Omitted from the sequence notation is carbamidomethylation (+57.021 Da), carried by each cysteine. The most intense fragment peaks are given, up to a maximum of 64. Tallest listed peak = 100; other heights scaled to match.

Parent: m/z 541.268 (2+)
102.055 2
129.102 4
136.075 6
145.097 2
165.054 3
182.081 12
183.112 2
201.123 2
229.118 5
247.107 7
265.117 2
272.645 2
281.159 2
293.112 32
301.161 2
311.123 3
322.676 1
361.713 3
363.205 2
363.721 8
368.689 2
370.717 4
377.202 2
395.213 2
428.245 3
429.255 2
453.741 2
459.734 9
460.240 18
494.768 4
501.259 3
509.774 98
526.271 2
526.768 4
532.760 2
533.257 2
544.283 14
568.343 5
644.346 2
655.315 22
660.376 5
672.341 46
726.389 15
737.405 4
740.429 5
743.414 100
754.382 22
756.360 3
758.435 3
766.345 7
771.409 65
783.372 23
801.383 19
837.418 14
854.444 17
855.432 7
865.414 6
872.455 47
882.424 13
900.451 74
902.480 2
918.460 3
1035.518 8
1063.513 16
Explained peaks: 102.055 (immonium E); 136.075 (immonium Y); 182.081 (y1); 272.645 (b5 2+); 293.112 (y2-H2O); 301.161 (b3); 311.123 (y2); 377.202 (b7-H2O 2+); 429.255 (b4); 526.271 (b5-H2O); 544.283 (b5); 644.346 (a6); 655.315 (b6-NH3); 672.341 (b6); 743.414 (a7); 754.382 (b7-NH3); 771.409 (b7); 872.455 (a8); 900.451 (b8)
Candidate sequences:
- SGRKDQVEY (almost certain)
Bonds covered: 6 of 8
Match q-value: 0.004
Protein: Importin subunit alpha-4 (KPNA3, O00505)
Neutral mass: 1080.521 Da

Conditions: The sample: organism: Homo sapiens infected with Mycobacterium bovis BCG; strain: THP-1; material: macrophage-like cells (PMA-differentiated); treatment: infection with BCG-GFP; extract: HLA class I-bound peptides (W6/32 immunoprecipitation); fraction: pooled odd HPLC fractions. No digest: the peptides were measured without adding a protease. Instrument | Orbitrap Fusion Lumos.